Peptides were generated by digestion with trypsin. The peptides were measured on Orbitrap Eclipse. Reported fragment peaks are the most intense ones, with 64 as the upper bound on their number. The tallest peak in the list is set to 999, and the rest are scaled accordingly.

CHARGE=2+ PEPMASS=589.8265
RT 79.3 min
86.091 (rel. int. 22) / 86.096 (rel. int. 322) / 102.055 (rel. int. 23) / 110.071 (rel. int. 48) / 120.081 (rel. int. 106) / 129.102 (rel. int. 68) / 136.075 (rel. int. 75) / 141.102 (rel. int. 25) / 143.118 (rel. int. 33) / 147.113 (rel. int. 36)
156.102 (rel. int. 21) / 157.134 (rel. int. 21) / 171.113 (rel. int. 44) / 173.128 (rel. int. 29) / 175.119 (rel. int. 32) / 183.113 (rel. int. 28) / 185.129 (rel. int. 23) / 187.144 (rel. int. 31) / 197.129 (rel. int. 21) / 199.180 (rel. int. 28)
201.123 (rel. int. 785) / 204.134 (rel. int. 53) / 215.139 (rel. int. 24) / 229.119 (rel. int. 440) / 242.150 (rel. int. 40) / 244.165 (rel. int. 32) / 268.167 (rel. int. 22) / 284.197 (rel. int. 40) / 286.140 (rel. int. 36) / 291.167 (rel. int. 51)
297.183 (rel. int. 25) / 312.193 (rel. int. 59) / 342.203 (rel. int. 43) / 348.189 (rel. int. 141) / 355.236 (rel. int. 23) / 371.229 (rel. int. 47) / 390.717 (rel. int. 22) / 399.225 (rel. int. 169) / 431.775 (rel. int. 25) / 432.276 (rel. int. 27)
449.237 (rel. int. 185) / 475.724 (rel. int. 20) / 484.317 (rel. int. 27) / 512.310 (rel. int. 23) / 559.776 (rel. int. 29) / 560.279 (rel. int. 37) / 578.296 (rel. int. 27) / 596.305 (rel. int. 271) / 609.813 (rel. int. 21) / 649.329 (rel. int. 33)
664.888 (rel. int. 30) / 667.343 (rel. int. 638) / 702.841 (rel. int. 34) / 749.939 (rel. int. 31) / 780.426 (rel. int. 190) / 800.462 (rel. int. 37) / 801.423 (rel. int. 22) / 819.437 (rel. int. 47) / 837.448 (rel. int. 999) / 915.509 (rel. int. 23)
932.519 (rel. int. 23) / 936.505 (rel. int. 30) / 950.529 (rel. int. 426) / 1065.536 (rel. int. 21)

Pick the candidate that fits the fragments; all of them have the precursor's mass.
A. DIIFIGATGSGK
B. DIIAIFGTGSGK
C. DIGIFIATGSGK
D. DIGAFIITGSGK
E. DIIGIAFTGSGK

DIIGIAFTGSGK, option E.

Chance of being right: 0.99
Interpreted peaks: 147.11 (y1); 204.13 (y2); 291.17 (y3); 348.19 (y4); 449.24 (y5); 596.31 (y6); 667.34 (y7); 780.43 (y8); 390.72 (y8 2+); 837.45 (y9); 950.53 (y10); 229.12 (b2); 342.20 (b3); 399.23 (b4); 512.31 (b5); 129.10 (y1-H2O); 578.30 (y6-H2O); 649.33 (y7-H2O); 819.44 (y9-H2O); 932.52 (y10-H2O); 201.12 (a2); 371.23 (a4); 484.32 (a5); 143.12 (internal IG-CO); 157.13 (internal IA-CO); 171.11 (internal IG); 185.13 (internal IA); 242.15 (internal GIA); 284.20 (internal IIG); 355.24 (internal IGIA); 86.10 (imm(L/I)); 120.08 (imm(F))